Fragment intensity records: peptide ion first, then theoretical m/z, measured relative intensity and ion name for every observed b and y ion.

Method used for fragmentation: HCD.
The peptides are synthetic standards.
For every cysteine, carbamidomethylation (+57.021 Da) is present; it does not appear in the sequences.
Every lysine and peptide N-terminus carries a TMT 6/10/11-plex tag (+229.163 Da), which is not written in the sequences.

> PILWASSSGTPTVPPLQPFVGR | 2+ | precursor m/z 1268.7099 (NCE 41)
```
440.307:100.0 b2
553.391:81.0 b3
1010.578:31.0 y9
739.470:24.0 b4
575.330:23.0 y5
810.508:16.0 b5
175.119:10.0 y1
327.223:8.0 b1
897.540:8.0 b6
1307.747:7.0 y12
232.140:5.0 y2
913.525:5.0 y8
1229.673:5.0 b10
331.209:4.0 y3
984.572:4.0 b7
703.389:3.0 y6
1109.647:3.0 y10
1128.625:3.0 b9
```

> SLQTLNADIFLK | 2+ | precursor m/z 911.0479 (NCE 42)
```
317.202:100.0 b1
376.276:84.0 y1
558.345:79.0 b3
430.286:60.0 b2
659.393:51.0 b4
489.360:40.0 y2
1072.584:39.0 b8
636.428:32.0 y3
749.512:25.0 y4
772.477:19.0 b5
886.520:18.0 b6
864.539:7.0 y5
935.576:6.0 y6
957.557:6.0 b7
1049.619:6.0 y7
1185.668:6.0 b9
1162.703:3.0 y8
1332.736:3.0 b10
1263.751:2.0 y9
```

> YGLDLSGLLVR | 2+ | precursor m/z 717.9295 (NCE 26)
```
757.493:100.0 y7
678.366:88.0 b4
1161.672:50.0 b9
175.119:46.0 y1
1260.740:30.0 b10
1042.625:26.0 y10
393.234:23.0 b1
1048.588:22.0 b8
935.504:16.0 b7
872.520:15.0 y8
563.339:13.0 b3
644.409:7.0 y6
791.450:6.0 b5
878.482:5.0 b6
450.255:4.0 b2
985.604:4.0 y9
557.377:3.0 y5
```